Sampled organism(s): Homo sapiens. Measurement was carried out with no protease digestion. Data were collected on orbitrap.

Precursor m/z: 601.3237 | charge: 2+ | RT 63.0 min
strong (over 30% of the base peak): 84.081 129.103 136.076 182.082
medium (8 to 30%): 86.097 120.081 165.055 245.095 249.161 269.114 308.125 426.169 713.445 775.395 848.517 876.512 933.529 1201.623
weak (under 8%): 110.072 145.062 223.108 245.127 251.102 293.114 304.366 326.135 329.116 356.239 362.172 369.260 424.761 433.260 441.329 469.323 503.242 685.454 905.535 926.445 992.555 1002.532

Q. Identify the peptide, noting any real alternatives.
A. KARIPFYGSY
Probability: 0.99

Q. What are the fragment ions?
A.
mz,ion
136.076,imm(Y)
182.082,y1
84.081,imm(K-NH3)
86.097,imm(L/I)
269.114,y2
933.529,b8
713.445,b6
848.517,a7
876.512,b7
120.081,imm(F)
308.125,y3-H2O
469.323,b4
356.239,b3
685.454,a6
251.102,y2-H2O
326.135,y3
245.127,internal-PF
905.535,a8
145.062,internal-GS
441.329,a4

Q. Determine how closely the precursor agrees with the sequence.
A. The deviation from the calculated m/z of 601.3218 is +3.1 ppm.